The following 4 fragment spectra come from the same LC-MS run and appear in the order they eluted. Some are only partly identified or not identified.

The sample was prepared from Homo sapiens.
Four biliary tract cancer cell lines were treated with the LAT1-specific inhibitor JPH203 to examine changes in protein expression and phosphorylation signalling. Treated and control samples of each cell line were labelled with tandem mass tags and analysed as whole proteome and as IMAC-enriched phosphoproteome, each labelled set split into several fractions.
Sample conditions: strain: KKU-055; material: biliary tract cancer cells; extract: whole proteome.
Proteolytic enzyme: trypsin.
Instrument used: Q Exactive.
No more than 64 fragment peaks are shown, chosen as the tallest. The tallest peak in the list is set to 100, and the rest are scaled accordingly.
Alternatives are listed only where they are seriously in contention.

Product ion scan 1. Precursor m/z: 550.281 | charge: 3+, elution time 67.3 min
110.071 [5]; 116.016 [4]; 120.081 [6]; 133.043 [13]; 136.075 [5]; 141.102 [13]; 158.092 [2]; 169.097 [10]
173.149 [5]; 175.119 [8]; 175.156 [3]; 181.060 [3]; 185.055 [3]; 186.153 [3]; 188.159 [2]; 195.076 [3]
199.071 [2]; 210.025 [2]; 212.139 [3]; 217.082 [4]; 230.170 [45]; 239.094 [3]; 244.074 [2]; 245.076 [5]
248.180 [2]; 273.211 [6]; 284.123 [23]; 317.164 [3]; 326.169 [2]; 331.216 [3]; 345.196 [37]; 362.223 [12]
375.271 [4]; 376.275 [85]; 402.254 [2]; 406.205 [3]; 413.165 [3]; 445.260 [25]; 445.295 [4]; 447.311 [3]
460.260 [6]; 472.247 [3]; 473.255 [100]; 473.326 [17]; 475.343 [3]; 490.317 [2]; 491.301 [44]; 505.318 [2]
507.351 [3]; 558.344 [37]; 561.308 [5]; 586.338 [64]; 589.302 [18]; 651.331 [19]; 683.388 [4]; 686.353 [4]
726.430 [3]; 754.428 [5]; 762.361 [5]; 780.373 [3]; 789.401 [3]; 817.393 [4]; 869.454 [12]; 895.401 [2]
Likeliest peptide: [TMT6plex]-DQLPADEC[Carbamidomethyl]N[Deamidated]K[TMT6plex] [0.99]
Neutral mass: 1647.821 Da; Stretches of unproven order: none
Fragment ions: 133.043 imm C(cam) | 141.102 internal PA-CO | 169.097 internal PA | 217.082 internal DE-CO | 230.170 whole tag | 245.076 internal DE | 284.123 internal PAD | 326.169 y(3)++ | 345.196 b(1) | 376.275 y(1) | 413.165 internal PADE | 445.260 a(2) | 473.255 b(2) | 491.301 y(2) | 558.344 a(3) | 586.338 b(3) | 651.331 y(3) | 683.388 b(4) | 726.430 a(5) | 754.428 b(5) | 762.361 y(4)-H2O | 780.373 y(4) | 869.454 b(6) | 895.401 y(5)

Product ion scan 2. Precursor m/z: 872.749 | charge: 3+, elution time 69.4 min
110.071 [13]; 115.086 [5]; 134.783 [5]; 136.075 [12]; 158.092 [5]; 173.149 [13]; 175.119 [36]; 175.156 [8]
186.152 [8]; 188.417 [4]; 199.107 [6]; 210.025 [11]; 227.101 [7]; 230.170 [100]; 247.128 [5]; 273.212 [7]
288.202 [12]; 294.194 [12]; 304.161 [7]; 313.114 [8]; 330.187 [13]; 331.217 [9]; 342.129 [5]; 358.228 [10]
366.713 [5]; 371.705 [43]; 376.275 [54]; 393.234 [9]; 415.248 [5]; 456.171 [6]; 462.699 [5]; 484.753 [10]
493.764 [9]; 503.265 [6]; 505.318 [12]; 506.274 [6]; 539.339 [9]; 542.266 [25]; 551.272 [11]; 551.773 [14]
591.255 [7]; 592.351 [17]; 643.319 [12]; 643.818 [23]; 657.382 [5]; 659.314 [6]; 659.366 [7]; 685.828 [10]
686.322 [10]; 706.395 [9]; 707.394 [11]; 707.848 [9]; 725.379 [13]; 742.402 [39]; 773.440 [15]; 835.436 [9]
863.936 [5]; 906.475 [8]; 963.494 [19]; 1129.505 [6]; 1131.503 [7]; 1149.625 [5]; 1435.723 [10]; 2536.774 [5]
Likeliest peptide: [TMT6plex]-TGRDTPEN[Deamidated]GET[Phospho]AIGAENSEK[TMT6plex] as its M+1 isotope [0.75]; or [TMT6plex]-TGRDT[Phospho]PENGETAIGAENSEK[TMT6plex] as its M+2 isotope [0.15]
Neutral mass: 2615.225 Da (M+1 peak)
Fragment ions for the leading candidate: 230.170 whole tag | 330.187 b(4)++ | 331.217 b(1) | 342.129 internal PEN[Deamidated] | 371.705 b(5)-H2O++ | 376.275 y(1) | 484.753 b(7)-H2O++ | 493.764 b(7)++ | 505.318 y(2) | 542.266 b(8)-H2O++ | 551.272 b(8)++ | 551.773 b(8)++ isotope | 592.351 y(3) | 659.366 b(4) | 685.828 b(11)-H3PO4++ | 706.395 y(4) | 707.394 y(4) isotope | 742.402 b(5)-H2O | 835.436 y(5) | 906.475 y(6) | 963.494 y(7)

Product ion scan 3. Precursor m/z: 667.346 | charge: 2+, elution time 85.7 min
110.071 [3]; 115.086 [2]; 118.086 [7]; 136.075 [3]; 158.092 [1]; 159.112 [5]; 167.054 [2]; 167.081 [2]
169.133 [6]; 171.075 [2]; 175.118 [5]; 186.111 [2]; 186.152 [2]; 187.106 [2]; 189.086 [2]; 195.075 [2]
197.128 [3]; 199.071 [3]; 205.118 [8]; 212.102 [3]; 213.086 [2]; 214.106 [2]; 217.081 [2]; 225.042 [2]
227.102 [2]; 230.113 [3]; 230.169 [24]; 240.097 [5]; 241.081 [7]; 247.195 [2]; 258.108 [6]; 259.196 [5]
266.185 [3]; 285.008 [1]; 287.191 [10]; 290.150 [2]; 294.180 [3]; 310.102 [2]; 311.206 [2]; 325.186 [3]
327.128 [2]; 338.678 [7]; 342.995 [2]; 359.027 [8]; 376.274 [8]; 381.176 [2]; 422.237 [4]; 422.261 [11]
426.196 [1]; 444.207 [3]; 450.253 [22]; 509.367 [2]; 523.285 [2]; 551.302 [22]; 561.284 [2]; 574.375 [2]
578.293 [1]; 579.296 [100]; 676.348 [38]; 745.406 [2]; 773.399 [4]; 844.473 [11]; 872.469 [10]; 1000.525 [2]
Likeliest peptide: [TMT6plex]-GYEPPVQESV [0.99]
Neutral mass: 1332.677 Da; Cleavage: one end was not made by the enzyme; Stretches of unproven order: none
Fragment ions: 118.086 y(1) | 136.075 imm Y | 169.133 internal PV-CO | 187.106 y(2)-H2O | 189.086 internal ES-CO | 197.128 internal PV | 199.071 internal ES-H2O | 205.118 y(2) | 217.081 internal ES | 227.102 internal EP | 230.113 internal QE-CO | 230.169 whole tag | 240.097 internal QE-H2O | 258.108 internal QE | 259.196 a(1) | 287.191 b(1) | 294.180 internal PPV | 325.186 internal PVQ | 422.237 internal PPVQ | 422.261 a(2) | 444.207 y(4)-H2O | 450.253 b(2) | 551.302 a(3) | 561.284 y(5) | 579.296 b(3) | 676.348 b(4) | 745.406 a(5) | 773.399 b(5) | 844.473 a(6) | 872.469 b(6) | 1000.525 b(7)

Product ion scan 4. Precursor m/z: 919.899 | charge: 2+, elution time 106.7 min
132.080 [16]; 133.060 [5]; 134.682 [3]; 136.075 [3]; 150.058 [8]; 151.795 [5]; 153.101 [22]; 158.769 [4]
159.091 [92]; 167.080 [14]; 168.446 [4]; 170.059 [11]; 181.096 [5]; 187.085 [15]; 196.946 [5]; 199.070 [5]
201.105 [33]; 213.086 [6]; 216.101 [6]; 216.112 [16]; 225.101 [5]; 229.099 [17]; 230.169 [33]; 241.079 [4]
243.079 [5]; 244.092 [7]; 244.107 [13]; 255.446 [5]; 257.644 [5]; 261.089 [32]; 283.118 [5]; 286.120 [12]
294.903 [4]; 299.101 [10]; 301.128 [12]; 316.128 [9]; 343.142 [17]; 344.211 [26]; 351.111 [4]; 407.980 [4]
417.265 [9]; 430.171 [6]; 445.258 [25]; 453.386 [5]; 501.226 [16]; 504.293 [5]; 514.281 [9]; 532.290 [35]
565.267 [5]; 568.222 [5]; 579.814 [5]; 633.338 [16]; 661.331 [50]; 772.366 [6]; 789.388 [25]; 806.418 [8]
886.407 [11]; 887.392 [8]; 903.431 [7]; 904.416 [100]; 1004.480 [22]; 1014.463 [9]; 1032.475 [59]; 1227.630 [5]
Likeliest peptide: [TMT6plex]-NTSEQDQPMGGWEM [0.99]
Neutral mass: 1837.783 Da; Cleavage: one end was not made by the enzyme; Stretches of unproven order: P8-E13
Fragment ions: 150.058 y(1) | 159.091 imm W | 201.105 internal PM-CO | 216.112 internal GW-CO | 229.099 internal PM | 230.169 whole tag | 244.092 internal QD | 244.107 internal GW | 261.089 y(2)-H2O | 286.120 internal PMG | 301.128 internal GGW | 316.128 internal WE | 343.142 internal PMGG | 344.211 b(1) | 417.265 a(2) | 430.171 internal GGWE | 445.258 b(2) | 504.293 a(3) | 514.281 b(3)-H2O | 532.290 b(3) | 633.338 a(4) | 661.331 b(4) | 772.366 b(5)-NH3 | 789.388 b(5) | 886.407 b(6)-H2O | 887.392 b(6)-NH3 | 904.416 b(6) | 1004.480 a(7) | 1014.463 b(7)-H2O | 1032.475 b(7)